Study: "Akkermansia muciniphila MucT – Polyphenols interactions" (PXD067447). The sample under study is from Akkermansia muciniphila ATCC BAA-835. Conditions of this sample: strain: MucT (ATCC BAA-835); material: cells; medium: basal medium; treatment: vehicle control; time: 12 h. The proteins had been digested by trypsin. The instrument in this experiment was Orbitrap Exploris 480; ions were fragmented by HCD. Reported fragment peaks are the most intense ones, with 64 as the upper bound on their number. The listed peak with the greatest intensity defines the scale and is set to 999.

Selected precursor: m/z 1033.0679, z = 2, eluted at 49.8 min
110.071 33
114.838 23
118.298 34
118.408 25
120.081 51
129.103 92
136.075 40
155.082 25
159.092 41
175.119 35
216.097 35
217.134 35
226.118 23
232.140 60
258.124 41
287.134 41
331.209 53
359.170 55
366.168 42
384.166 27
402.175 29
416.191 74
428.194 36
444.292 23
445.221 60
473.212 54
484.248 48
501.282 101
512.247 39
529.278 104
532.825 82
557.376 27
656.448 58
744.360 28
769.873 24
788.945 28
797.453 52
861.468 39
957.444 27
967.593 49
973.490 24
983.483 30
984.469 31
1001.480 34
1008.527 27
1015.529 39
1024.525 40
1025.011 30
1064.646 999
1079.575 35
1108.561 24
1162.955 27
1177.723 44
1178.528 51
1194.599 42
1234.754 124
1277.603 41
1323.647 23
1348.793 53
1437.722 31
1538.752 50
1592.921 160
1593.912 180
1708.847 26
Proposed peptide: AWSGAPFNGLPPVDVLIVGR
How sure: 99%
Mods: none
Formula: C97H149N25O25
Intensity explained: 66%
Bond coverage: 14 of 19
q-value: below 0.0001
Source protein: Exodeoxyribonuclease 7 large subunit (xseA, B2UMI1)
Taxon: Akkermansia muciniphila
Neutral mass: 2064.121 Da
Fragment assignments: imm. F = 120.081, imm. W = 159.092, y1 = 175.119, int(SGA) = 216.097, int(GAP) = 226.118, y2 = 232.140, b2 = 258.124, y3 = 331.209, int(PFN) = 359.170, b4-H2O = 384.166, b4 = 402.175, int(PFNG) = 416.191, y4 = 444.292, a5 = 445.221, b5 = 473.212, int(PFNGL) = 529.278, y10^2 = 532.825, y5 = 557.376, y6 = 656.448, y9 = 967.593, a10 = 973.490, b10 = 1001.480, y10 = 1064.646, y11 = 1177.723, y12 = 1234.754, y13 = 1348.793, y15 = 1592.921, y15 isotope = 1593.912